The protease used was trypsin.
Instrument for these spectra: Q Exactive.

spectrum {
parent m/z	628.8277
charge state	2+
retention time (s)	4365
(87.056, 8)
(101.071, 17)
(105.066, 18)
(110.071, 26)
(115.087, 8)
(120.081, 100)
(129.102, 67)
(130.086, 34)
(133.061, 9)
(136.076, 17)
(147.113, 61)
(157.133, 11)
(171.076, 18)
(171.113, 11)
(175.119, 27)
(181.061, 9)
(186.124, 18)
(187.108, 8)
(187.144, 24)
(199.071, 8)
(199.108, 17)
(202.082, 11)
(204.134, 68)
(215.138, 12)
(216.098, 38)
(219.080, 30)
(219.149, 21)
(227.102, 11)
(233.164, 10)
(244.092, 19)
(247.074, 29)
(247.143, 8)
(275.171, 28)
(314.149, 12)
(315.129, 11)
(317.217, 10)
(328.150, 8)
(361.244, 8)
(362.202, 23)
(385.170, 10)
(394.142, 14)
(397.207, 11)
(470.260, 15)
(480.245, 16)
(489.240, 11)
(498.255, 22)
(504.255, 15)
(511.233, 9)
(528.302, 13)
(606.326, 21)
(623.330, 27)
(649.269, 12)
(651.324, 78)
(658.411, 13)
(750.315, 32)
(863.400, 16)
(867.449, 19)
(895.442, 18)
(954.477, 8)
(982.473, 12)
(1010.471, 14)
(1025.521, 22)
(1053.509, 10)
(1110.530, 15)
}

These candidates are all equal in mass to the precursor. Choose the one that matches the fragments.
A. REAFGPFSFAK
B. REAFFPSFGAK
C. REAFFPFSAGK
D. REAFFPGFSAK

Answer C: REAFFPFSAGK.

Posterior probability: 0.99
Labelled peaks:
mz,ion
120.081,F immonium
129.102,y1-18
130.086,y1-17
147.113,y1
186.124,y2-18
187.108,y2-17
204.134,y2
216.098,int SAG
275.171,y3
362.202,y4
504.255,b4
606.326,y6
623.330,a5
651.324,b5
867.449,a7
895.442,b7
954.477,y9-17
982.473,b8
1025.521,a9
1053.509,b9
1110.530,b10
Likely also present: DMFLTC[Carbamidomethyl]AQDR/2 at m/z 628.77, with y1 175.119, b2 247.074, b3 394.142, y4 489.240, y5 649.269, y6 750.315, y7 863.400, y8 1010.471